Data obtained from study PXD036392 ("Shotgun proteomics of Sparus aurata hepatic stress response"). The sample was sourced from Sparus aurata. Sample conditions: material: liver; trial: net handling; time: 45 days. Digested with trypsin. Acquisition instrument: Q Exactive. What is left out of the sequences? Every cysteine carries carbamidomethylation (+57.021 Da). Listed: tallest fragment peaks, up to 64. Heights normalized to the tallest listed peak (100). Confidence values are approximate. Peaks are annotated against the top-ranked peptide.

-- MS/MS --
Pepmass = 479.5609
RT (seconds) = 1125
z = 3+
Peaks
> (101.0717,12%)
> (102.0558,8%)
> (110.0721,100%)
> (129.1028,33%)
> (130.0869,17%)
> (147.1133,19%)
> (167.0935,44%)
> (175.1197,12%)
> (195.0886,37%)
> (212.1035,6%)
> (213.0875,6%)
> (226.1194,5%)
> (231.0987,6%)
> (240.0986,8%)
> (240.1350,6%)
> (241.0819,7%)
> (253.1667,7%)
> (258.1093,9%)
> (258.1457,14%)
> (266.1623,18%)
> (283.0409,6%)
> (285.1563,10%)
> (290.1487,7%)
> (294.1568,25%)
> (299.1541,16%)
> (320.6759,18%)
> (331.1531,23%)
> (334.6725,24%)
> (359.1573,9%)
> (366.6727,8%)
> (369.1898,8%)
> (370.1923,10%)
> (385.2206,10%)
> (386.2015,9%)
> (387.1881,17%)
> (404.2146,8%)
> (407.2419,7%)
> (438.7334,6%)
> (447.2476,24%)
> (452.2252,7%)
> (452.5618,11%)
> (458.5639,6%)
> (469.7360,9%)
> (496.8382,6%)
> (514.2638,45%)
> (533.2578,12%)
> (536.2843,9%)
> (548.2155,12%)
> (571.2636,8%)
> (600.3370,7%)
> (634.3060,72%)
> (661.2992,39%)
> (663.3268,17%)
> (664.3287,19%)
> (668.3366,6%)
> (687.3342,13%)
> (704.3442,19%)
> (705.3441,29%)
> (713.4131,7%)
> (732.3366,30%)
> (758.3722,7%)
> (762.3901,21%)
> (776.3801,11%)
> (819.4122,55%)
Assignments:
m/z 147.1133: y1 +K
m/z 404.2146: y3 +QE
m/z 533.2578: y4 +E
m/z 634.3060: y5 +T
m/z 705.3441: y6 +A
m/z 776.3801: y7 +A
m/z 385.2206: b3 +IRD
m/z 514.2638: b4 +E
m/z 661.2992: b5 +M(ox)
m/z 331.1531: b5^2+
m/z 732.3366: b6 +A
m/z 366.6727: b6^2+
m/z 129.1028: y1-H2O
m/z 130.0869: y1-NH3
m/z 258.1457: y2-H2O
m/z 386.2015: y3-H2O
m/z 387.1881: y3-NH3
m/z 687.3342: y6-H2O
m/z 758.3722: y7-H2O
m/z 253.1667: b2-NH3
m/z 668.3366: b6-CH4SO
m/z 704.3442: a6
m/z 359.1573: int. TEQ
m/z 548.2155: int. RDEM(ox)
m/z 101.0717: Q immonium
m/z 102.0558: E immonium
Match: IRDEM(ox)AATEQEK
Est. probability: 99%
Modifications: oxidation on M5
Formula: C57H97N17O24S
Monoisotopic mass: 1435.6613 Da
Bonds covered: 8 of 11
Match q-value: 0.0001
Measured neutral mass: 1435.661 Da
Residues whose order the peaks leave open: I1-D3, Q10-E11